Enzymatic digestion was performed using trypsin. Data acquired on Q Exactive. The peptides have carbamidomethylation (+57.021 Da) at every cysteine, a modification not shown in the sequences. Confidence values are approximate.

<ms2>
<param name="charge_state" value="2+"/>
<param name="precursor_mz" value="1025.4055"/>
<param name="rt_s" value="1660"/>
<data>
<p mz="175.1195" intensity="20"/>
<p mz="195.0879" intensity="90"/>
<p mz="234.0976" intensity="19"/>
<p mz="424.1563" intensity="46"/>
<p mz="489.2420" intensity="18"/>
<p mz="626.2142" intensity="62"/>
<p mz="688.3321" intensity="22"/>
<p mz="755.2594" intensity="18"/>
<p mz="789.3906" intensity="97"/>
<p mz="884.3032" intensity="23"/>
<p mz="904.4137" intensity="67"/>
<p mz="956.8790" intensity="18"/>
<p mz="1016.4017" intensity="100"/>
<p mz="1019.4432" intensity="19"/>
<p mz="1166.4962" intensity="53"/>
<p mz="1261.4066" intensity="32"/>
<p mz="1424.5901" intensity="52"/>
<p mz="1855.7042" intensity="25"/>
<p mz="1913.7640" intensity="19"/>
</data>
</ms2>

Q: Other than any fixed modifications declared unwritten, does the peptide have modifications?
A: The answer is no.

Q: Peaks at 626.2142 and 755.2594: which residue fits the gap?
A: The gap comes to 129.0452. The residue that fits is glutamate (E), residue mass 129.0426.

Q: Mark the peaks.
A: y1 = 175.1195, b2 = 195.0879, b3-18 = 234.0976, b5 = 424.1563, y4 = 489.2420, b7 = 626.2142, y7 = 688.3321, b8 = 755.2594, y8 = 789.3906, b9 = 884.3032, y9 = 904.4137, y19^2+ = 956.8790, precursor-18^2+ = 1016.4017, y10 = 1019.4432, y11 = 1166.4962, b12 = 1261.4066, y13 = 1424.5901, y18 = 1855.7042

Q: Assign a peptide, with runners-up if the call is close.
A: HGGGDSDEEFDDTGAAGQER
P(correct): 99%
Lower-ranked matches: none in contention